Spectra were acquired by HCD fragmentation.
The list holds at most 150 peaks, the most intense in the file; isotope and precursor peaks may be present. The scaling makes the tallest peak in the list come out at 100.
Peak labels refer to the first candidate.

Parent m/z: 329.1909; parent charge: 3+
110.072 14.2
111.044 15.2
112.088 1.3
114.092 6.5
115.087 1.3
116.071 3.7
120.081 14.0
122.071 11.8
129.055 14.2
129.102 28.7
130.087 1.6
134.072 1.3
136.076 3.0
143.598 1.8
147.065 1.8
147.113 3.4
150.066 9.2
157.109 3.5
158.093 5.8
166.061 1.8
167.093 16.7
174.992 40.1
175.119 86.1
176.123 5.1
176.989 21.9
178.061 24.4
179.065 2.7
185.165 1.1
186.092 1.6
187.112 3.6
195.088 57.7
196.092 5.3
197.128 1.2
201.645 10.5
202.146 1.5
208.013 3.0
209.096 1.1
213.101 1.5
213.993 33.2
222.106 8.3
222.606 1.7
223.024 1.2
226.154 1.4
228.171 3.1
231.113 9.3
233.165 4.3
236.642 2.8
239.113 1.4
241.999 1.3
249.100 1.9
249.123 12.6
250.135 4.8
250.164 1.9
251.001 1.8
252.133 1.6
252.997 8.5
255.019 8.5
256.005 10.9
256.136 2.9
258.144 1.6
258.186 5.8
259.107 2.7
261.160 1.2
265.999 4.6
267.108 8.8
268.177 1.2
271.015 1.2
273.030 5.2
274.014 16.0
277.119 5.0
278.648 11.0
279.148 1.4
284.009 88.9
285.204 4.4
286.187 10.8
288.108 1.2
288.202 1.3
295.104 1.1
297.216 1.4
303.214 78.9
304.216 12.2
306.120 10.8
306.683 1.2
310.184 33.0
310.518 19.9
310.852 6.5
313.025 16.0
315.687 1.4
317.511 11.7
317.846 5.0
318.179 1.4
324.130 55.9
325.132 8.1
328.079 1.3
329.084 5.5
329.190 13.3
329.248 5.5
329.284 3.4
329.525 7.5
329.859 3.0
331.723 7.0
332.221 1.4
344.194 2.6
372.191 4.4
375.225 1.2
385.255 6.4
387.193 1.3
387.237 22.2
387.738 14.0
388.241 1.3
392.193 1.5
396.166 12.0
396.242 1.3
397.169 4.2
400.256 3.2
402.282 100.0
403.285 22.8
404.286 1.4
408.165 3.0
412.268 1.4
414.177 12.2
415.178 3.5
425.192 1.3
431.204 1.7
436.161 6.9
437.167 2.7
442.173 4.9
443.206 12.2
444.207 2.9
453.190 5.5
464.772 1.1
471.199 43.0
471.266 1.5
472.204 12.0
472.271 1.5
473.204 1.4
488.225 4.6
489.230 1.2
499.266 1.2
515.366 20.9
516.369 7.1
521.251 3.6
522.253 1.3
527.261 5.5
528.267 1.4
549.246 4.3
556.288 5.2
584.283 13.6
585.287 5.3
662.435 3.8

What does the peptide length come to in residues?
A total of 8 residues.

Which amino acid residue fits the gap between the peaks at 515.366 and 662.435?
It works out to 147.069, which fits phenylalanine (F) (residue mass 147.068).

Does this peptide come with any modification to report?
None.

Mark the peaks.
110.072 Imm-H; 112.088 Imm-R-NH3; 120.081 Imm-F; 143.598 y2-NH3++; 157.109 y1-H2O+; 158.093 y1-NH3+; 167.093 a2+; 175.119 y1+; 176.123 y1+ 13C; 195.088 b2+; 196.092 b2+ 13C; 201.645 y3++; 202.146 y3++ 13C; 228.171 int(VK); 233.165 int(FI-CO); 239.113 int(HE-CO); 249.100 int(HE-H2O); 249.123 int(EF-CO); 258.186 y4++; 259.107 int(EF-H2O); 261.160 int(FI); 267.108 int(HE); 277.119 int(EF); 285.204 y2-H2O+; 286.187 y2-NH3+; 303.214 y2+; 304.216 y2+ 13C; 306.120 b3-H2O+; 310.184 y7+++; 310.518 y7+++ 13C; 310.852 y7+++ 13C2; 324.130 b3+; 325.132 b3+ 13C; 329.190 p+++; 329.525 p+++ 13C; 329.859 p+++ 13C2; 331.723 y5++; 385.255 y3-NH3+; 387.237 y6-H2O++; 387.738 y6-H2O++ 13C; 388.241 y6-H2O++ 13C2; 396.166 int(HEF-H2O); 396.242 y6++; 397.169 int(HEF-H2O) 13C; 402.282 y3+; 403.285 y3+ 13C; 404.286 y3+ 13C2; 414.177 int(HEF); 415.178 int(HEF) 13C; 443.206 a4+; 444.207 a4+ 13C; 453.190 b4-H2O+; 464.772 y7++; 471.199 b4+; 472.204 b4+ 13C; 473.204 b4+ 13C2; 515.366 y4+; 516.369 y4+ 13C; 527.261 int(HEFI); 528.267 int(HEFI) 13C; 556.288 a5+; 584.283 b5+; 585.287 b5+ 13C; 662.435 y5+

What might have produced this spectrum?
#1 GHEFIVKR 99%